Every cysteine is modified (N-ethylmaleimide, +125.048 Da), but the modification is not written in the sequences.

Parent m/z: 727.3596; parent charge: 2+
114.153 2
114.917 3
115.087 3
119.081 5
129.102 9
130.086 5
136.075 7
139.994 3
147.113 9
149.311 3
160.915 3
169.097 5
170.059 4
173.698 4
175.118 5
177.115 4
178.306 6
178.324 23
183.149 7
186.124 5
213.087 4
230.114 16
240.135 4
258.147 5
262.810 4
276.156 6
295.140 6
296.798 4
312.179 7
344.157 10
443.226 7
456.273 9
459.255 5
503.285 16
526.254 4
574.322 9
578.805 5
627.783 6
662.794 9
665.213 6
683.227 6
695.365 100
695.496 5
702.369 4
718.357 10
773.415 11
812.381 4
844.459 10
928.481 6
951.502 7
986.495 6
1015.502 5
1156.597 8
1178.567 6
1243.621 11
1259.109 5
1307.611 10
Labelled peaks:
  147.113 y1 +K
  276.156 y2 +E
  526.254 y4 +SY
  456.273 b3 +RWL
  928.481 b7
  1015.502 b8 +S
  1178.567 b9 +Y
  1307.611 b10 +E
  129.102 y1-18
  130.086 y1-17
  258.147 y2-18
  951.502 b8-64
  1243.621 b10-64
  695.365 prec-64^2+
  718.357 prec-18^2+
  136.075 imm Y
What it could be: {"RWLPVM[+15.9949]ESYEK": "near certain"}
Calculated mass: 1452.7071 Da; Matched intensity: 45%; Cleavages seen: 5 of 10; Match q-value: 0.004; Precursor neutral mass: 1452.705 Da; Order not fixed by the main ion series: R1-L3, P4-E7

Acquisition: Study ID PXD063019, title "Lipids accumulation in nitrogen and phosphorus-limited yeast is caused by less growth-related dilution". The study covers Yarrowia lipolytica and Rhodotorula toruloides. Conditions of this sample: strain: IFO0880; material: cells; method: label-free data-dependent acquisition, Orbitrap Fusion Lumos. Cleavage enzyme: trypsin. Frag. method: HCD.